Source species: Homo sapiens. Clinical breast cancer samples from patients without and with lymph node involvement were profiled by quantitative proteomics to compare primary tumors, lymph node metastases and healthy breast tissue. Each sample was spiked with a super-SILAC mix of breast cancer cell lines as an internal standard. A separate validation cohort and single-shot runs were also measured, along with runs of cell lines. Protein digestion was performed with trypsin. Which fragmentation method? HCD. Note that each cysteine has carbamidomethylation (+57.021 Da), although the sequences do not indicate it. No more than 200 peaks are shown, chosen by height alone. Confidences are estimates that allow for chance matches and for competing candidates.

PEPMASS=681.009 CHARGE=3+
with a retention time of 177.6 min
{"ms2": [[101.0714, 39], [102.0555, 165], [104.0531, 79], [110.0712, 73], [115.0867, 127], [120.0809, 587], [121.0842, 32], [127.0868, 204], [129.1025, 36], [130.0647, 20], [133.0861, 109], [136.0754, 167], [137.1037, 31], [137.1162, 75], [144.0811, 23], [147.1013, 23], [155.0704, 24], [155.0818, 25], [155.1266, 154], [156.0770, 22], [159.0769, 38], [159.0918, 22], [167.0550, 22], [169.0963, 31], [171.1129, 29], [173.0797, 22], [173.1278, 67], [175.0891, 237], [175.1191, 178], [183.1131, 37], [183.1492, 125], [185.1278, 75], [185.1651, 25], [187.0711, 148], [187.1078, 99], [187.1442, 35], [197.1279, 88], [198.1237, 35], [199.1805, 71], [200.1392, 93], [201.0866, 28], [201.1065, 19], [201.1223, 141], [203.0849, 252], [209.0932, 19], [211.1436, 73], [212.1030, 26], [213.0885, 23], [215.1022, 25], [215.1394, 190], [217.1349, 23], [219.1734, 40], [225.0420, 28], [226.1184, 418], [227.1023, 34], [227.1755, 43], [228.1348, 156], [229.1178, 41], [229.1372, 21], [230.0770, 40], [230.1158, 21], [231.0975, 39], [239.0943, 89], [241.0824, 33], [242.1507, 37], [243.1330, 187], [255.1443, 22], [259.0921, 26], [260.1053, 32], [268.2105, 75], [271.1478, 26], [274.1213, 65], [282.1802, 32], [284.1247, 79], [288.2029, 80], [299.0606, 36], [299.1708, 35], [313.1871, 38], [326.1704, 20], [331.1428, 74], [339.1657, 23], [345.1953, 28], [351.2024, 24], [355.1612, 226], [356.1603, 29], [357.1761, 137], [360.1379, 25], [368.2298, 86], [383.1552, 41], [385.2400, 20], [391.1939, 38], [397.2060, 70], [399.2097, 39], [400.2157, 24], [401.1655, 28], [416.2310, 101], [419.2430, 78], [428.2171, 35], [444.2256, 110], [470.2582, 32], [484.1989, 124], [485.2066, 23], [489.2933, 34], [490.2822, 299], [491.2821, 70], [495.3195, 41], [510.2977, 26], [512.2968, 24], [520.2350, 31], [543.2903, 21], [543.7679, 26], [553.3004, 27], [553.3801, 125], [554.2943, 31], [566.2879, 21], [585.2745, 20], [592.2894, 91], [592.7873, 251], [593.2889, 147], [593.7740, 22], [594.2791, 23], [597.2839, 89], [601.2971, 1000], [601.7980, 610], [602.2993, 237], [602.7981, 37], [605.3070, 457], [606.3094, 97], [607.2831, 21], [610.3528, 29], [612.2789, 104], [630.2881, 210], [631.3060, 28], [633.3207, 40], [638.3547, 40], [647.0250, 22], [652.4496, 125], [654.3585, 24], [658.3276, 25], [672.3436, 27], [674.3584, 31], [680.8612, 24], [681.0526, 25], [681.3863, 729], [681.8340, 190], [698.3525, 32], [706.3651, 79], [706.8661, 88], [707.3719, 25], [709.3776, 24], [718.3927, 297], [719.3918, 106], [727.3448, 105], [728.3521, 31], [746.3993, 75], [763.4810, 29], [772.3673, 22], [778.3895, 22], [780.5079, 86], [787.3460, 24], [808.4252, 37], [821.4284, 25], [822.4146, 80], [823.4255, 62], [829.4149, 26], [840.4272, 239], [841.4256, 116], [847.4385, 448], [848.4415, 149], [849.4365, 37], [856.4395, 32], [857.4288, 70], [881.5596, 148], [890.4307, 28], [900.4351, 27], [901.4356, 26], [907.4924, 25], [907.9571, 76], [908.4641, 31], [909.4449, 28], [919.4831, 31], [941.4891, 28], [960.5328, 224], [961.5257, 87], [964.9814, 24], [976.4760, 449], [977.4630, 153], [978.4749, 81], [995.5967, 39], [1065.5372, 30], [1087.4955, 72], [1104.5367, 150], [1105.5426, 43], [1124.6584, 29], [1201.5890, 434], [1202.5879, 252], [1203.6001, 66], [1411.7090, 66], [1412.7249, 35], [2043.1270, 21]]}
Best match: AMAGLGQ[Deamidated]PLPQEELDAMIR
Estimated probability: 99%
Mods: deamidation on Q7; Calculated mass: 2040.0020 Da; Matched intensity: 59%; Taxon: Homo sapiens; Neutral mass: 2040.005 Da; Order taken from the database: A1-M2, G6-Q7
Interpreted peaks: Imm-Q 101.0714 | Imm-E 102.0555 | Imm-M 104.0531 | int. GQ[Deamidated]-CO 159.0769 | int. GL 171.1129 | a(2) 175.0891 | y(1) 175.1191 | int. PL-CO 183.1492 | int. GQ[Deamidated] 187.0711 | int. PQ-CO 198.1237 | int. LD-CO 201.1223 | b(2) 203.0849 | int. PL 211.1436 | int. EL-CO 215.1394 | int. PQ 226.1184 | int. Q[Deamidated]P 227.1023 | int. GLG 228.1348 | int. LD 229.1178 | int. GLG isotope 229.1372 | int. EE-CO 231.0975 | int. EE-H2O 241.0824 | int. AGL 242.1507 | int. EL 243.1330 | int. EE 259.0921 | int. MAG 260.1053 | b(3) 274.1213 | int. GQ[Deamidated]P 284.1247 | y(2) 288.2029 | int. AGLG 299.1708 | b(4) 331.1428 | int. PQE 355.1612 | int. GLGQ[Deamidated] 357.1761 | int. LGQ[Deamidated]P 397.2060 | a(5) 416.2310 | y(3) 419.2430 | b(5) 444.2256 | y(4) 490.2822 | y(4) isotope 491.2821 | y(9)-H2O++ 543.7679 | y(10)-H2O++ 592.2894 | y(10)-NH3++ 592.7873 | y(10)-NH3++ isotope 593.2889 | int. PQEEL 597.2839 | y(10)++ 601.2971 | y(10)++ isotope 601.7980 | a(7) 602.2993 | y(5) 605.3070 | y(5) isotope 606.3094 | b(7)-H2O 612.2789 | b(7) 630.2881 | y(12)++ 706.3651 | y(12)++ isotope 706.8661 | y(12)++ 2nd isotope 707.3719 | y(6) 718.3927 | y(6) isotope 719.3918 | b(8) 727.3448 | b(8) isotope 728.3521 | b(9)-H2O 822.4146 | b(9)-H2O isotope 823.4255 | y(7)-H2O 829.4149 | b(9) 840.4272 | b(9) isotope 841.4256 | y(7) 847.4385 | y(7) isotope 848.4415 | y(8) 976.4760 | b(11) 1065.5372 | y(9) 1104.5367 | y(9) isotope 1105.5426 | y(10) 1201.5890 | y(10) isotope 1202.5879 | y(10) 2nd isotope 1203.6001